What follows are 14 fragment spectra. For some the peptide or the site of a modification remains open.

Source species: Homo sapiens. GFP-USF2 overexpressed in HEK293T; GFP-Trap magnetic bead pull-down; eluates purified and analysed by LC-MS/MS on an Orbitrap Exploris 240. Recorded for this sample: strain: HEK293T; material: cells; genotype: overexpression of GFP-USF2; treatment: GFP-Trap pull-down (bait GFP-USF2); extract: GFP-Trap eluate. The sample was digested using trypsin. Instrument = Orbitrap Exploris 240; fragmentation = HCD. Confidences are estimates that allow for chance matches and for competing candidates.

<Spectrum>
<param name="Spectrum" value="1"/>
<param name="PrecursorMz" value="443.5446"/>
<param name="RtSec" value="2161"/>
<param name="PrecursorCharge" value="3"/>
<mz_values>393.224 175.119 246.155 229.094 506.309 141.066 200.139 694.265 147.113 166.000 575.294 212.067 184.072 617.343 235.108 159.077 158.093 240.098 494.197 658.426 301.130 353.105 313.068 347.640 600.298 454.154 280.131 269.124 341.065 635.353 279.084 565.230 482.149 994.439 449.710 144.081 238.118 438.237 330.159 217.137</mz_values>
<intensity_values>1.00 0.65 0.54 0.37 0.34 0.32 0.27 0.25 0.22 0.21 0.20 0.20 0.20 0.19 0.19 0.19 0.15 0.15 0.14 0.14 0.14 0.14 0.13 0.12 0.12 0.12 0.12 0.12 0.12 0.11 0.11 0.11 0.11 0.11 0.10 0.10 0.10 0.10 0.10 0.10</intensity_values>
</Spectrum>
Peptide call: unassigned
Neutral mass: 1327.612 Da

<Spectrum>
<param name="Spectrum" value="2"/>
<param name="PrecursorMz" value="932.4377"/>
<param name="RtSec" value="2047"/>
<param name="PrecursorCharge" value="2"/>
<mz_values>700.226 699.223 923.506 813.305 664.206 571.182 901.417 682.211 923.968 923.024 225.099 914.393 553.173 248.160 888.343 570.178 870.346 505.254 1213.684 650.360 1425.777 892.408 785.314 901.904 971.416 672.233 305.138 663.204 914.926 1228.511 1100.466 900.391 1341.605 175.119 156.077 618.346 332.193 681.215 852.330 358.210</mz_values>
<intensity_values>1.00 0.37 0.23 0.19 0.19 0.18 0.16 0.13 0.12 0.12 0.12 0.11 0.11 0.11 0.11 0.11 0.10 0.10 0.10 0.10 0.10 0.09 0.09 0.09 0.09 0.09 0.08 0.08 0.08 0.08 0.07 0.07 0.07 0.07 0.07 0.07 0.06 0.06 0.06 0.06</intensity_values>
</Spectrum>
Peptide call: HSQAVEELAEQLEQTK with an aluminium ion in place of three protons (+23.958 Da) (unlocalised) 40% or anything else 60%
Neutral mass: 1862.861 Da
Peak identities:
b2: 225.10
y2: 248.16
y3-18: 358.21
y4: 505.25
y5: 618.35
b8-18: 900.39
b9-18: 971.42
b10-18: 1100.47
b11-18: 1228.51
y11: 1341.61

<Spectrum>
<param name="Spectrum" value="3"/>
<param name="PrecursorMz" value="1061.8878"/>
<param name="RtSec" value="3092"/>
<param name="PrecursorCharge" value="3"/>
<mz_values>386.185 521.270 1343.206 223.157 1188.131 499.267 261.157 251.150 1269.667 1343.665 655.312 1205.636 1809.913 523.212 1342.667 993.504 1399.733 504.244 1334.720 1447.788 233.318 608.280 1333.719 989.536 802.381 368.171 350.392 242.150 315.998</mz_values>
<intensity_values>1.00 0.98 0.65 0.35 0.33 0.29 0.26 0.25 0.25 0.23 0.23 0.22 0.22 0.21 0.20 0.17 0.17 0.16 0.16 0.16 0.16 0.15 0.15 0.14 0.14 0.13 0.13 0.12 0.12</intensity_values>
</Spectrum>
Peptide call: none found
Neutral mass: 3182.642 Da

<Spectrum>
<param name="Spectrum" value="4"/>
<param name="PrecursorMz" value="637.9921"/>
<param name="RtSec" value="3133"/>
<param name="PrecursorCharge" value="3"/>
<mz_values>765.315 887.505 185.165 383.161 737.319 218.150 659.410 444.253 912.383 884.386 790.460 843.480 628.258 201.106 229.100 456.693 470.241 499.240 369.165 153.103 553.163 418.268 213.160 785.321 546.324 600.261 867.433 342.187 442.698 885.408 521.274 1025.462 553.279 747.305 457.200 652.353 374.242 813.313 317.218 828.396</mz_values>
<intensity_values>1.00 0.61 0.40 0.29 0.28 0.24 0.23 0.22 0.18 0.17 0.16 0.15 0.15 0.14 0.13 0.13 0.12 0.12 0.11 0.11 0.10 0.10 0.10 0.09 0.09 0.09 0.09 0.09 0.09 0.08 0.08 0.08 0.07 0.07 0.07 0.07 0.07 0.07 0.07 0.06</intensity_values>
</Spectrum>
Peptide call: VLDFEHFLPMLQTVAK with an aluminium ion in place of three protons (+23.958 Da) (unlocalised) 90%
Neutral mass: 1910.954 Da
Peak identities:
a2: 185.17
internal PM-28: 201.11
b2: 213.16
y2: 218.15
internal PM: 229.10
y3: 317.22
internal LPM: 342.19
b6^2: 383.16
y4: 418.27
y8^2: 444.25
b7^2: 456.69
internal PMLQ: 470.24
y5: 546.32
internal DFE(+23.96)H: 553.16
a5: 600.26
b5: 628.26
y6: 659.41
a6: 737.32
b6-18: 747.31
b6: 765.32
y7: 790.46
a7: 884.39
y8: 887.51
b7: 912.38
b8: 1025.46

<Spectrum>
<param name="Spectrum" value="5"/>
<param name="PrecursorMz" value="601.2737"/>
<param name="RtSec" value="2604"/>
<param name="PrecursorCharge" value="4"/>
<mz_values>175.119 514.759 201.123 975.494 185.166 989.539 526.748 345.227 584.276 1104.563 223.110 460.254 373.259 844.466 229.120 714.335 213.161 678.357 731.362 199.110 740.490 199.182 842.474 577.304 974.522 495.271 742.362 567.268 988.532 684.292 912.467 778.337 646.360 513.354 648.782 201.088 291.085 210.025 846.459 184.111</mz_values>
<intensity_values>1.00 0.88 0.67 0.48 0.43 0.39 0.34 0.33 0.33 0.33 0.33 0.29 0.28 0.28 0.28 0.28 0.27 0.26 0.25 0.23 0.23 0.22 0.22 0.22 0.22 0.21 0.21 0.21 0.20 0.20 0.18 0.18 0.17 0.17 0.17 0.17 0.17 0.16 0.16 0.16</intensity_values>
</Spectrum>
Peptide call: NPPGFAFVEFEDPRDAEDAVR and an aluminium ion in place of three protons (+23.958 Da), position not fixed by the fragments 40% or anything else 60%
Neutral mass: 2401.066 Da
Peak identities:
y1: 175.12
a2: 184.11
y3: 345.23
y4: 460.25
y9^2: 526.75
b6-17: 567.27
b6: 584.28
y11^2: 648.78
y6: 684.29
b7-17: 714.34
b7: 731.36

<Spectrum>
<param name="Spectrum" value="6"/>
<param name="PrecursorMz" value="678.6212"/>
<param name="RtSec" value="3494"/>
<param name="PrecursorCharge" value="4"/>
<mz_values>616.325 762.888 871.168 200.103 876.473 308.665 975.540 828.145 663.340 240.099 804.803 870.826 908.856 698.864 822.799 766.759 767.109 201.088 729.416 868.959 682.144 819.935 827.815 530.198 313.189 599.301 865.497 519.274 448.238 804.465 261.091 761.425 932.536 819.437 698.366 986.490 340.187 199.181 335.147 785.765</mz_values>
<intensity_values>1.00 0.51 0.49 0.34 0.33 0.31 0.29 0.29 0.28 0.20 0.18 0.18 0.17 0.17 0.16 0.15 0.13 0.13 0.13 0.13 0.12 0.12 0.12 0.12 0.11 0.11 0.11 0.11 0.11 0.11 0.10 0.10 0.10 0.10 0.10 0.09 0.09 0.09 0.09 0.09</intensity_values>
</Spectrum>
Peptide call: AQLVVIAHDVDPIELVVFLPALC(+57.02)R and an aluminium ion in place of three protons (+23.958 Da), position not fixed by the fragments 90%
Neutral mass: 2710.456 Da
Peak identities:
b2: 200.10
y5^2: 308.67
b3: 313.19
y2: 335.15
internal PIE: 340.19
y3: 448.24
y4: 519.27
y5-17: 599.30
y5: 616.33
b13^2: 698.37
y6: 729.42
b14^2: 762.89
b15^2: 819.44
b15^2 M+1: 819.94
b16^2: 868.96
y7: 876.47
y8: 975.54

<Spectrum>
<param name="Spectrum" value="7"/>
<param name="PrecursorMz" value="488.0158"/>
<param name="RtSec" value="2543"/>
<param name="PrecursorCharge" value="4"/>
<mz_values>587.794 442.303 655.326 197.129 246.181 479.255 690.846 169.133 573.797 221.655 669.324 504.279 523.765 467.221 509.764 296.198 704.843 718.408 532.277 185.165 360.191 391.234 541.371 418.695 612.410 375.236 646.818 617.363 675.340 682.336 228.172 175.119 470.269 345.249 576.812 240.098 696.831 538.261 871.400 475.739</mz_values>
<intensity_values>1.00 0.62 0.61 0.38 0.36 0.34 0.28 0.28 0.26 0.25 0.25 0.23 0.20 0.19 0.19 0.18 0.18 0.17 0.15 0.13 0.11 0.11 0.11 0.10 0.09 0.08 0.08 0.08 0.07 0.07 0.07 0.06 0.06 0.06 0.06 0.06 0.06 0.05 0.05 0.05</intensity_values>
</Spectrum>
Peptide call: VLQALGSEPIQYAVPVVK with a potassium ion in place of a proton (+37.956 Da) (unlocalised) 40% or anything else 60%
Neutral mass: 1948.034 Da
Peak identities:
a2: 185.17
y4^2: 221.66
y2-18: 228.17
y2: 246.18
internal VPV: 296.20
y3: 345.25
y4: 442.30
y5: 541.37
y6: 612.41

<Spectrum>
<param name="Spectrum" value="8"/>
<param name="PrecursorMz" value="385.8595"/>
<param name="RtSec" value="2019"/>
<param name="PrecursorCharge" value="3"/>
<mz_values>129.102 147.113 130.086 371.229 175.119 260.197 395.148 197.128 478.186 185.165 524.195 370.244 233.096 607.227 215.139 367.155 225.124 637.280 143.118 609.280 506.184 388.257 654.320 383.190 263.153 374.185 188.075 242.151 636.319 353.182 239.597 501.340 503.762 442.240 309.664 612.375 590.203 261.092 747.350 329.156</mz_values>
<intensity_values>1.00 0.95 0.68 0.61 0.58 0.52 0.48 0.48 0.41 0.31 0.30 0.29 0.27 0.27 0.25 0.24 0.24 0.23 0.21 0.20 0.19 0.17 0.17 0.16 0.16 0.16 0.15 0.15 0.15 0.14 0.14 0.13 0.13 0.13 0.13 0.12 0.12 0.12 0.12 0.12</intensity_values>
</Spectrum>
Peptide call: MELQEIQLK and an aluminium ion in place of three protons (+23.958 Da), position not fixed by the fragments 45% or MEIQEIQLK, carrying an aluminium ion in place of three protons (+23.958 Da) at an undetermined site 45%
Neutral mass: 1154.557 Da
Peak identities for the first candidate:
y1-18: 129.10
y1-17: 130.09
y1: 147.11
a2: 233.10
y2: 260.20
b2: 261.09
y3-18: 370.24
y3-17: 371.23
y6-17^2: 383.19
y3: 388.26
internal LQE(+23.96): 395.15
y4: 501.34
y8-18^2: 503.76
internal ELQE(+23.96): 524.20

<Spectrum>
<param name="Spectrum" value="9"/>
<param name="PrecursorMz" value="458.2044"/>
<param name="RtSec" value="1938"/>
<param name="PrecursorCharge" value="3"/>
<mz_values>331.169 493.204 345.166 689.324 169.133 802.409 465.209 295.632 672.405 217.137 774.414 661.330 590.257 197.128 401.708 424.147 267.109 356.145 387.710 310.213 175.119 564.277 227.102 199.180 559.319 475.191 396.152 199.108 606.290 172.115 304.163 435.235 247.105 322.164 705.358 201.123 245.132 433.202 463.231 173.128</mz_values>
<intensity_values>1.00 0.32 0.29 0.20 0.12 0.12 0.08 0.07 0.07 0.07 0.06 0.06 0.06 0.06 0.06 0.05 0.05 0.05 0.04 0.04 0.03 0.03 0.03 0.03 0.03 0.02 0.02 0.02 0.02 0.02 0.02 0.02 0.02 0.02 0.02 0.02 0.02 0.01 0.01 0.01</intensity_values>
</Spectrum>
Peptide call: unidentified
Neutral mass: 1371.591 Da

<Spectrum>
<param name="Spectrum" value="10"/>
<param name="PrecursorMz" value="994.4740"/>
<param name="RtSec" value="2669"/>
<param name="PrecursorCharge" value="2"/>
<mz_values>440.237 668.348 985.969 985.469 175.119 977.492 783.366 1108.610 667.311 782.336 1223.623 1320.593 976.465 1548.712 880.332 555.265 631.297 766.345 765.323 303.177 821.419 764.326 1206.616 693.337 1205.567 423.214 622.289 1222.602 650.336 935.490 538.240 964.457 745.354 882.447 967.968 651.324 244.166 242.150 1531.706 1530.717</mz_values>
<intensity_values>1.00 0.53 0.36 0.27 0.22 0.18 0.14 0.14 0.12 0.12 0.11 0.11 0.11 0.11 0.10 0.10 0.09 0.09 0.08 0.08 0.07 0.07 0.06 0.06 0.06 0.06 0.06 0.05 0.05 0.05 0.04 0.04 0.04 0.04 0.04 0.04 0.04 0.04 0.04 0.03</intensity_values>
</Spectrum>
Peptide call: LQQELDDLLVDLDHQR + a calcium ion in place of two protons (+37.947 Da) (site open) 90%
Neutral mass: 1986.933 Da
Peak identities:
y1: 175.12
b2: 242.15
y2: 303.18
y3-17: 423.21
y3: 440.24
y4-17: 538.24
y4: 555.27
y5-18: 650.34
y5-17: 651.32
y5: 668.35
b6: 765.32
y6-17: 766.35
y6: 783.37
b7: 880.33
y7: 882.45
p-18^2: 985.47
p-17^2: 985.97
y9: 1108.61
b10: 1205.57
y10-17: 1206.62
y10: 1223.62
b11: 1320.59
b13-18: 1530.72
b13-17: 1531.71
b13: 1548.71

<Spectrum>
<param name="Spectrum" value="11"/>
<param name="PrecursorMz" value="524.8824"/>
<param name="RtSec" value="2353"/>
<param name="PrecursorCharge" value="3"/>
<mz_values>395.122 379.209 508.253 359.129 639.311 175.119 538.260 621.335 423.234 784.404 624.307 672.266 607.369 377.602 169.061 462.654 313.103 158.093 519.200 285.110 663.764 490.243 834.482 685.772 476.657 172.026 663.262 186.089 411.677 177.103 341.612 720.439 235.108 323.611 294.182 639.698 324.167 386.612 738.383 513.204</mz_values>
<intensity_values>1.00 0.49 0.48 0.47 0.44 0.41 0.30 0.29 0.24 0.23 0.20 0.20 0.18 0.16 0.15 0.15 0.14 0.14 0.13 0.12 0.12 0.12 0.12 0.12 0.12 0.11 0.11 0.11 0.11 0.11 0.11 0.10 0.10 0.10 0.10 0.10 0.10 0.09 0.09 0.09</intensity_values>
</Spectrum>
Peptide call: GQGTYEDYLEGFR with a calcium ion in place of two protons (+37.947 Da); the site is not settled 90%
Neutral mass: 1571.625 Da
Peak identities:
a2: 158.09
b2-17: 169.06
y1: 175.12
b2: 186.09
y3: 379.21
y4-18: 490.24
y4: 508.25
p-17^3: 519.20
y5: 621.34
y11-17^2: 685.77
y6: 784.40

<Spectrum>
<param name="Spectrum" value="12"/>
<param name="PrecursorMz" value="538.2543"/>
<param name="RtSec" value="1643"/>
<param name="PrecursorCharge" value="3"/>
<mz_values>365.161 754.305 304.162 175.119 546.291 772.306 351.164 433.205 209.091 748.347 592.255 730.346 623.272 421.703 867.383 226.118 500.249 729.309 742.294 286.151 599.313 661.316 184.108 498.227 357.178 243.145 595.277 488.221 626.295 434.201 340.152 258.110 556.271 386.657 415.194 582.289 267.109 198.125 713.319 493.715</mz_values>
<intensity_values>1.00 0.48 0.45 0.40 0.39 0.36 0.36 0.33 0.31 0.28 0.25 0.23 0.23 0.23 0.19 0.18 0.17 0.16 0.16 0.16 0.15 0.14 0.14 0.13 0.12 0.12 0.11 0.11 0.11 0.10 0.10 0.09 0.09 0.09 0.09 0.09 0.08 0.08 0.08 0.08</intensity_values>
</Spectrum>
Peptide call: unassigned
Neutral mass: 1611.741 Da

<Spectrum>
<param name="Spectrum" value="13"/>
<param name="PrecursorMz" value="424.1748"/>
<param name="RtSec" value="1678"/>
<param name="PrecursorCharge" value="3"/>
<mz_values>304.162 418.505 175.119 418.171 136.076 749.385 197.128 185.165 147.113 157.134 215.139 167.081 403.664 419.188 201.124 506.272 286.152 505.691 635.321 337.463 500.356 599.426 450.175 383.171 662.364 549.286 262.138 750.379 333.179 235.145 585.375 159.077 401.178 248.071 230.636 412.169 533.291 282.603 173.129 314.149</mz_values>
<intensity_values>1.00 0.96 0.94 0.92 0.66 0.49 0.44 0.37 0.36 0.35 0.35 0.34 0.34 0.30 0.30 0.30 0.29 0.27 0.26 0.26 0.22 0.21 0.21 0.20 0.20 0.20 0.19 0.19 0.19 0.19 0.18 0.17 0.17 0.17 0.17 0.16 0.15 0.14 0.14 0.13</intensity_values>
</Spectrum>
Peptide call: no peptide assigned
Neutral mass: 1269.503 Da

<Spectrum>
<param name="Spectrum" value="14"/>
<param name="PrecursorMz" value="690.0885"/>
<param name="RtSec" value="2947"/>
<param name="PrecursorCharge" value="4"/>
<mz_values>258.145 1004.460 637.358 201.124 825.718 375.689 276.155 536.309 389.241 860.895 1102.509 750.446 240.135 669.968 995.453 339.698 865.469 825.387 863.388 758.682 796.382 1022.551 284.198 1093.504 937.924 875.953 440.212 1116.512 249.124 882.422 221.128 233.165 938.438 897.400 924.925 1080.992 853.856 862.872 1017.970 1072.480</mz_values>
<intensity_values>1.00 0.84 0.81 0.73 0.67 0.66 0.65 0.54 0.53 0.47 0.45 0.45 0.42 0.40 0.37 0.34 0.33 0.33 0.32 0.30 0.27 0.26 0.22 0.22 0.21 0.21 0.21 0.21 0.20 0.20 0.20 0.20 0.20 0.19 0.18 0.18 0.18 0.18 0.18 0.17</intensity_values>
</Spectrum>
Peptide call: GIISILDEEC(+57.02)LRPGEATDLTFLEK with a calcium ion in place of two protons (+37.947 Da); the site is not settled 40% or anything else 60%
Neutral mass: 2756.325 Da
Peak identities:
internal IS: 201.12
internal TF-28: 221.13
internal TF: 249.12
y2-18: 258.15
y2: 276.16
b3: 284.20
y3: 389.24
y4: 536.31
y5: 637.36
y6: 750.45
y19^3: 758.68
b14^2: 796.38
y21^3: 825.39
y21^3 M+1: 825.72
b15^2: 860.90
y7: 865.47
b17-18^2: 937.92
b17-17^2: 938.44
b18-18^2: 995.45
b18^2: 1004.46
y18-17^2: 1072.48
y18^2: 1080.99
b20-18^2: 1102.51